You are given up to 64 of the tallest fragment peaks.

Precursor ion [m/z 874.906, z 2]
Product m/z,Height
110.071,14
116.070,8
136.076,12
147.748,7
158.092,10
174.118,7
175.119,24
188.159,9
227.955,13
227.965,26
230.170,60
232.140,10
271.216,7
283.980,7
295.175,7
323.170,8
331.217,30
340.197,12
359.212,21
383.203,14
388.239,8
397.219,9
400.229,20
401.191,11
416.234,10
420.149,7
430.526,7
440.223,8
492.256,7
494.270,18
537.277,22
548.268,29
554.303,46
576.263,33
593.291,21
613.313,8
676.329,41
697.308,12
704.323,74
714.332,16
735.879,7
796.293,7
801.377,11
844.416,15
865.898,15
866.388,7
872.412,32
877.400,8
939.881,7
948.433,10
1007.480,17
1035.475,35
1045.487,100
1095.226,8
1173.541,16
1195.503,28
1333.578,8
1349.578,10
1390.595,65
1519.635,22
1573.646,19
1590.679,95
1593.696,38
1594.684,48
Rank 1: (+229.16)-EGC(+57.02)QPAYC(+57.02)PGPAGR
ID confidence: 99%
PTMs: a TMT 6/10/11-plex tag on the N-terminus, carbamidomethylation on C3 and carbamidomethylation on C8
Calculated mass: 1747.7973 Da
Explained intensity: 66%
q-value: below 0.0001
Source protein: No-mechanoreceptor potential A long isoform (nompA, Q9BMD5)
Protein positions: 1253-1266
Precursor neutral mass: 1747.797 Da
Identified fragments: 1045.487 (y(10)) | 704.323 (b(4)) | 1390.595 (y(13)) | 230.170 (intact tag) | 554.303 (y(6)) | 676.329 (a(4)) | 1035.475 (b(7)) | 576.263 (b(3)) | 872.412 (b(6)) | 331.217 (a(1)) | 548.268 (a(3)) | 1195.503 (b(8)) | 175.119 (y(1)) | 537.277 (y(6)-17) | 359.212 (b(1)) | 400.229 (y(4)) | 1007.480 (a(7)) | 714.332 (y(7)) | 1173.541 (y(11)) | 865.898 (precursor-18(2+)) | 844.416 (a(6)) | 383.203 (y(4)-17) | 136.076 (Imm-Y) | 697.308 (y(7)-17) | 801.377 (b(5)) | 232.140 (y(2)) | 416.234 (b(2)) | 158.092 (y(1)-17) | 948.433 (y(9)) | 1349.578 (b(10)) | 440.223 (y(5)-17) | 388.239 (a(2)) | 323.170 (internal-PGPA) | 1333.578 (y(12)) | 877.400 (y(8)) | 866.388 (precursor-17(2+))

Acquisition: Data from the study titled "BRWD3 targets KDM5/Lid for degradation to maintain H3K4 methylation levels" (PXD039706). Species sampled: Drosophila melanogaster. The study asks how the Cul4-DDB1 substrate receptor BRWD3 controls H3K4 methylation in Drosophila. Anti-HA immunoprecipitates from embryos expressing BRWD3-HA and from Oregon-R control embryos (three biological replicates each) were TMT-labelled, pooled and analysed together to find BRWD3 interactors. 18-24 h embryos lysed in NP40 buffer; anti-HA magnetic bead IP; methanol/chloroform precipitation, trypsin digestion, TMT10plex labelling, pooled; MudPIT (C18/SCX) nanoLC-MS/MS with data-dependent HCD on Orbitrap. Sample conditions: material: embryos; time: 18-24 h after egg laying; extract: anti-HA immunoprecipitation; mixed conditions: BRWD3-HA IP and Oregon-R control IP, 3 replicates each. Cleavage enzyme: trypsin. Precursors were fragmented using HCD; instrument: Orbitrap Fusion.